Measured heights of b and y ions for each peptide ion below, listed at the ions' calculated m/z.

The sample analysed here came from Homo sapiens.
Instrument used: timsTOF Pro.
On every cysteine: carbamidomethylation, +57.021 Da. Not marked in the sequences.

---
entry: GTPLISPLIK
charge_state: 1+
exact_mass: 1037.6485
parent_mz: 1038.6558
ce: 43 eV
ions:
  - [470.33, 100, "y4"]
  - [482.30, 91, "b5"]
  - [557.37, 62, "y5"]
  - [569.33, 18, "b6"]
  - [666.38, 45, "b7"]
  - [779.47, 79, "b8"]
  - [880.59, 62, "y8"]
  - [892.55, 33, "b9"]

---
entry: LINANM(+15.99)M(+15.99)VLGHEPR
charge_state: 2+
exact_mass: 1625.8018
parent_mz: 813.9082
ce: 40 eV
ions:
  - [227.18, 42, "b2"]
  - [272.17, 100, "y2"]
  - [341.22, 68, "b3"]
  - [401.21, 72, "y3"]
  - [412.26, 94, "b4"]
  - [526.30, 41, "b5"]
  - [538.27, 43, "y4"]
  - [595.29, 79, "y5"]
  - [673.33, 70, "b6"]
  - [708.38, 32, "y6"]
  - [807.45, 35, "y7"]
  - [820.37, 32, "b7"]
  - [919.44, 29, "b8"]
  - [954.48, 49, "y8"]
  - [1215.56, 30, "y10"]

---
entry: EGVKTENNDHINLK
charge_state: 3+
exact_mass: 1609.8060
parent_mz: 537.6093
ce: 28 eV
ions:
  - [258.14, 24, "b5(2+)"]
  - [260.20, 62, "y2"]
  - [312.70, 46, "y5(2+)"]
  - [374.24, 82, "y3"]
  - [414.23, 31, "b4"]
  - [427.23, 38, "y7(2+)"]
  - [484.25, 29, "y8(2+)"]
  - [487.32, 100, "y4"]
  - [515.28, 12, "b5"]
  - [548.77, 59, "y9(2+)"]
  - [562.75, 61, "b10(2+)"]
  - [599.30, 39, "y10(2+)"]
  - [619.29, 34, "b11(2+)"]
  - [624.38, 43, "y5"]
  - [644.33, 22, "b6"]
  - [663.34, 40, "y11(2+)"]
  - [676.32, 44, "b12(2+)"]
  - [712.88, 45, "y12(2+)"]
  - [732.86, 38, "b13(2+)"]
  - [739.41, 29, "y6"]
  - [741.39, 24, "y13(2+)"]
  - [758.37, 31, "b7"]
  - [853.45, 29, "y7"]
  - [967.50, 47, "y8"]
  - [987.44, 12, "b9"]
  - [1124.50, 5, "b10"]
  - [1197.59, 15, "y10"]

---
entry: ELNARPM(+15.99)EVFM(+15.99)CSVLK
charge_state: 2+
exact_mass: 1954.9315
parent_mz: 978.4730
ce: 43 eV
ions:
  - [260.20, 82, "y2"]
  - [359.27, 95, "y3"]
  - [446.30, 100, "y4"]
  - [584.32, 42, "b5"]
  - [606.33, 74, "y5"]
  - [957.45, 74, "b8"]
  - [999.50, 17, "y8"]
  - [1056.51, 23, "b9"]
  - [1203.58, 32, "b10"]

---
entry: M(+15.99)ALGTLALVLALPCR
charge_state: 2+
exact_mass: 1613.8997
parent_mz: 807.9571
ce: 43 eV
ions:
  - [219.08, 24, "b2"]
  - [332.16, 58, "b3"]
  - [335.15, 21, "y2"]
  - [389.19, 17, "b4"]
  - [432.20, 91, "y3"]
  - [490.23, 41, "b5"]
  - [545.29, 76, "y4"]
  - [603.32, 36, "b6"]
  - [616.32, 94, "y5"]
  - [674.35, 19, "b7"]
  - [729.41, 100, "y6"]
  - [787.44, 21, "b8"]
  - [828.48, 77, "y7"]
  - [886.51, 10, "b9"]
  - [941.56, 42, "y8"]
  - [999.59, 5, "b10"]
  - [1012.60, 32, "y9"]
  - [1125.68, 42, "y10"]
  - [1183.71, 14, "b12"]
  - [1226.73, 9, "y11"]
  - [1283.75, 34, "y12"]
  - [1396.83, 19, "y13"]

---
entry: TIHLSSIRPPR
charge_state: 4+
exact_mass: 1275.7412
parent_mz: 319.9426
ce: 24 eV
ions:
  - [272.17, 46, "y2"]
  - [319.71, 72, "y5(2+)"]
  - [320.18, 82, "b6(2+)"]
  - [352.20, 90, "b3"]
  - [363.22, 100, "y6(2+)"]
  - [369.22, 81, "y3"]
  - [406.74, 90, "y7(2+)"]
  - [454.77, 88, "b8(2+)"]
  - [463.28, 87, "y8(2+)"]
  - [465.28, 85, "b4"]
  - [752.43, 33, "b7"]
  - [812.47, 88, "y7"]
  - [925.56, 81, "y8"]

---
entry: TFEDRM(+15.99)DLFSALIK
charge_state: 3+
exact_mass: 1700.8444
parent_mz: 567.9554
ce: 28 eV
ions:
  - [260.20, 12, "y2"]
  - [339.71, 22, "y6(2+)"]
  - [373.28, 18, "y3"]
  - [444.32, 30, "y4"]
  - [512.72, 51, "b8(2+)"]
  - [531.35, 100, "y5"]
  - [605.34, 39, "y10(2+)"]
  - [629.77, 33, "b10(2+)"]
  - [662.85, 66, "y11(2+)"]
  - [678.42, 80, "y6"]
  - [727.37, 65, "y12(2+)"]
  - [791.50, 37, "y7"]
  - [796.33, 40, "b6"]
  - [800.91, 27, "y13(2+)"]
  - [906.53, 14, "y8"]
  - [911.36, 22, "b7"]
  - [1053.56, 21, "y9"]
  - [1171.51, 7, "b9"]

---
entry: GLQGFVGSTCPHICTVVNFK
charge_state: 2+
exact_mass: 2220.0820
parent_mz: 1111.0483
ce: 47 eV
ions:
  - [408.22, 100, "y3"]
  - [503.26, 68, "b5"]
  - [507.29, 96, "y4"]
  - [707.41, 19, "y6"]
  - [847.43, 62, "b9"]
  - [1241.57, 40, "b12"]

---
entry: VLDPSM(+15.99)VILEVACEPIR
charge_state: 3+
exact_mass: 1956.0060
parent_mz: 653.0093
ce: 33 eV
ions:
  - [213.16, 17, "b2"]
  - [288.20, 18, "y2"]
  - [328.19, 28, "b3"]
  - [337.67, 11, "y5(2+)"]
  - [373.19, 18, "y6(2+)"]
  - [385.26, 19, "y3"]
  - [422.72, 23, "y7(2+)"]
  - [425.24, 20, "b4"]
  - [512.27, 16, "b5"]
  - [514.30, 26, "y4"]
  - [659.31, 57, "b6"]
  - [674.33, 47, "y5"]
  - [745.37, 100, "y6"]
  - [758.38, 59, "b7"]
  - [815.42, 4, "y14(2+)"]
  - [844.43, 27, "y7"]
  - [871.46, 36, "b8"]
  - [973.48, 31, "y8"]
  - [984.54, 10, "b9"]
  - [1086.56, 20, "y9"]
  - [1113.59, 16, "b10"]
  - [1199.65, 9, "y10"]
  - [1212.65, 14, "b11"]

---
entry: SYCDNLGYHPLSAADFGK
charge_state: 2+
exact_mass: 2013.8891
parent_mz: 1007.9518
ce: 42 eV
ions:
  - [351.20, 80, "y3"]
  - [537.27, 67, "y5"]
  - [640.20, 95, "b5"]
  - [695.34, 67, "y7"]
  - [753.29, 60, "b6"]
  - [810.31, 53, "b7"]
  - [905.47, 49, "y9"]
  - [973.37, 56, "b8"]
  - [1042.53, 100, "y10"]
  - [1110.43, 65, "b9"]
  - [1262.62, 85, "y12"]

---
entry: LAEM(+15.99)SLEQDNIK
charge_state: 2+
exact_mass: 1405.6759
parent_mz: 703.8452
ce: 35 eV
ions:
  - [314.17, 66, "b3"]
  - [374.24, 47, "y3"]
  - [461.21, 100, "b4"]
  - [489.27, 65, "y4"]
  - [548.24, 71, "b5"]
  - [617.33, 84, "y5"]
  - [661.32, 30, "b6"]
  - [746.37, 70, "y6"]
  - [790.37, 47, "b7"]
  - [859.45, 40, "y7"]
  - [946.48, 67, "y8"]
  - [1033.45, 81, "b9"]
  - [1093.52, 12, "y9"]
  - [1222.56, 13, "y10"]
  - [1260.58, 49, "b11"]
  - [1293.60, 12, "y11"]

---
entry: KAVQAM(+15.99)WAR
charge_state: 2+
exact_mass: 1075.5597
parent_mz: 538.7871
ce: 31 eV
ions:
  - [299.21, 64, "b3"]
  - [427.27, 33, "b4"]
  - [432.24, 13, "y3"]
  - [579.27, 54, "y4"]
  - [645.34, 31, "b6"]
  - [650.31, 100, "y5"]
  - [778.37, 77, "y6"]
  - [877.43, 63, "y7"]
  - [948.47, 29, "y8"]

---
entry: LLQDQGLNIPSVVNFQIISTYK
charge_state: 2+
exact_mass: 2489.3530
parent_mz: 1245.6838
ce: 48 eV
ions:
  - [310.18, 36, "y2"]
  - [411.22, 46, "y3"]
  - [470.26, 35, "b4"]
  - [498.26, 33, "y4"]
  - [598.32, 66, "b5"]
  - [611.34, 47, "y5"]
  - [655.34, 9, "b6"]
  - [724.42, 31, "y6"]
  - [768.43, 43, "b7"]
  - [852.48, 30, "y7"]
  - [882.47, 80, "b8"]
  - [995.55, 100, "b9"]
  - [999.55, 41, "y8"]
  - [1113.59, 23, "y9"]
  - [1179.64, 17, "b11"]
  - [1212.66, 39, "y10"]
  - [1278.71, 46, "b12"]
  - [1495.82, 7, "y13"]
  - [1638.89, 7, "b15"]

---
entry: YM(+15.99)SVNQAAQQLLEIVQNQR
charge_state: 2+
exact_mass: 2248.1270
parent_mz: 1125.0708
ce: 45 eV
ions:
  - [303.18, 76, "y2"]
  - [398.14, 26, "b3"]
  - [417.22, 40, "y3"]
  - [497.21, 51, "b4"]
  - [545.28, 100, "y4"]
  - [611.25, 37, "b5"]
  - [644.35, 38, "y5"]
  - [739.31, 43, "b6"]
  - [757.43, 18, "y6"]
  - [810.35, 88, "b7"]
  - [881.38, 34, "b8"]
  - [886.47, 38, "y7"]
  - [999.56, 69, "y8"]
  - [1009.44, 40, "b9"]
  - [1112.64, 34, "y9"]
  - [1137.50, 19, "b10"]
  - [1240.70, 7, "y10"]
  - [1250.58, 19, "b11"]
  - [1363.67, 29, "b12"]
  - [1492.71, 29, "b13"]
  - [1510.83, 28, "y13"]
  - [1605.79, 15, "b14"]
  - [1638.89, 16, "y14"]